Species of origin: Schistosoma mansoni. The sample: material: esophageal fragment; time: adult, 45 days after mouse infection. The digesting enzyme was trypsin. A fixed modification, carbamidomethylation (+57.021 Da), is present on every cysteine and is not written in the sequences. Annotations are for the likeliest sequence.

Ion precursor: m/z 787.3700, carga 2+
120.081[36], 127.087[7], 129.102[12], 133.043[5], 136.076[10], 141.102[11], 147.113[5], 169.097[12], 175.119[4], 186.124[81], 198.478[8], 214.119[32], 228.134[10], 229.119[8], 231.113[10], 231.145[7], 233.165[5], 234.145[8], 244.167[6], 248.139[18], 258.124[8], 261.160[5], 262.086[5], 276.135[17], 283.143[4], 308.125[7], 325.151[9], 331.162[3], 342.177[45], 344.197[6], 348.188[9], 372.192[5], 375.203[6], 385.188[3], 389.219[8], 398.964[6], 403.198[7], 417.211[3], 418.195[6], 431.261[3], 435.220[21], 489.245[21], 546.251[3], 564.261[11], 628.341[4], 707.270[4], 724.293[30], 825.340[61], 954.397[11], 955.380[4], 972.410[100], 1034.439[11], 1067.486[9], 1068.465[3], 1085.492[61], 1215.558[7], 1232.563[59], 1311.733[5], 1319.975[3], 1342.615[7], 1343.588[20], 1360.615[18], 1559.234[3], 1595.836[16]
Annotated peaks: 147.113: y1 +K, 234.145: y2 +S, 348.188: y3 +N, 435.220: y4 +S, 564.261: y5 +E, 724.293: y6 +C, 825.340: y7 +T, 972.410: y8 +F, 1085.492: y9 +I, 1232.563: y10 +F, 1360.615: y11 +Q, 214.119: b2 +NV, 342.177: b3 +Q, 489.245: b4 +F, 129.102: y1-H2O, 331.162: y3-NH3, 417.211: y4-H2O, 418.195: y4-NH3, 546.251: y5-H2O, 707.270: y6-NH3, 954.397: y8-H2O, 955.380: y8-NH3, 1067.486: y9-H2O, 1068.465: y9-NH3, 1342.615: y11-H2O, 1343.588: y11-NH3, 325.151: b3-NH3, 186.124: a2, 228.134: internal VQ, 233.165: internal FI-CO, 248.139: internal QF-CO, 261.160: internal FI, 262.086: internal TC, 276.135: internal QF, 375.203: internal VQF, 389.219: internal QFI, 120.081: imm F, 133.043: imm C(cam)
Peptide: NVQFIFTCESNSK, 0.99
Mods: only the fixed ones
Calculated monoisotopic mass: 1572.7242 Da
Share of listed intensity explained: 81%
Observed mass: 1572.725 Da
Order not fixed by the main ion series: N1-V2